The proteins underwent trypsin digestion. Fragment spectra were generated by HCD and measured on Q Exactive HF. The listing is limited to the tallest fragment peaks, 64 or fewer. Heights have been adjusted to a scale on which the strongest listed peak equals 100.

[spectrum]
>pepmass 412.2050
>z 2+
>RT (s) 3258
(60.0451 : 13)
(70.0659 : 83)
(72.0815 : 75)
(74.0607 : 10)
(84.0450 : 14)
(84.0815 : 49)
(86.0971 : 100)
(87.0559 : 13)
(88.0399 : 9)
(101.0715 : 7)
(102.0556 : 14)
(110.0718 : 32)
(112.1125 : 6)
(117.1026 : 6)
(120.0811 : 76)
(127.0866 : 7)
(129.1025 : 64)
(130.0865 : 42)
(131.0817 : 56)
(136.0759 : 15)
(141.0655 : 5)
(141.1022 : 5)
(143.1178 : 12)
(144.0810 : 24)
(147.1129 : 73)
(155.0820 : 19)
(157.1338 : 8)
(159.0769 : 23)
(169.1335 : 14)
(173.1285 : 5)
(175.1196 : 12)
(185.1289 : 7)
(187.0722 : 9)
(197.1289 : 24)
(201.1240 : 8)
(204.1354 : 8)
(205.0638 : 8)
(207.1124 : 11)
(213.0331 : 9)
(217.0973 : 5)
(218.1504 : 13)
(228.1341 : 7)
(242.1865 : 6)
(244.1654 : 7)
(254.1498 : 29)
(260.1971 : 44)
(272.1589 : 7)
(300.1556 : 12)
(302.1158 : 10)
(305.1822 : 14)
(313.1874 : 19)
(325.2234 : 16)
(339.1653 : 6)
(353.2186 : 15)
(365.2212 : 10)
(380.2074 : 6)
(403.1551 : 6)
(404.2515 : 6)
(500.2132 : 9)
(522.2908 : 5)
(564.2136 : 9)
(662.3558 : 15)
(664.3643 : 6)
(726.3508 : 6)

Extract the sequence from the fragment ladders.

The precursor m/z of 412.2050 at charge 2+ translates to a neutral mass of 822.395 Da.

Take water plus a proton (19.018) as the start and read the y series from the C-terminus:
y1 147.1129: +128.0951 = K
y2 260.1971: +113.0842 = L/I
y4 522.2908: +262.0937 = possibly D + F, or M + M (order not shown)
y6 726.3508: +204.0600 = possibly G + M(+15.99) (order not shown)
Gap from the last y ion to MH+: 97.05 = P

b series | from N-terminus | start H+ (1.007):
b2 155.0820: +154.0747 = possibly G + P (order not shown)
b3 302.1158: +147.0338 = M(+15.99)
b5 564.2136: +262.0978 = possibly D + F, or M + M (order not shown)
Beyond the last b ion, up to the whole peptide (MH+, less water): 241.18 = possibly K + L/I (order not shown)

Given the precursor mass, the b ion at 155.0820 and the y ion at 726.3508 break bonds that are 57.02 apart: G

Putting the steps together: PGM[Oxidation]<gap 262.0978>LK. This is not a full sequence. L stands for leucine or isoleucine, which have the same mass.

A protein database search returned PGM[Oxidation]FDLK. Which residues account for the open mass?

262.0978: FD, 262.095 by calculation
Its calculated mass is 822.395 Da, and the precursor gives 822.395.

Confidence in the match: 0.98
Explained peaks: L/I immonium 86.0971, P immonium 70.0659, F immonium 120.0811, y1 147.1129, y1-H2O 129.1025, K-NH3 immonium 84.0815, y2 260.1971, y1-NH3 130.0865, b2 155.0820, y6-CH4SO 662.3558, b3 302.1158, D immonium 88.0399, b5-CH4SO 500.2132, b5 564.2136, a2 127.0866, y6 726.3508, y2-H2O 242.1865, precursor-CH4SO++ 380.2074, y4 522.2908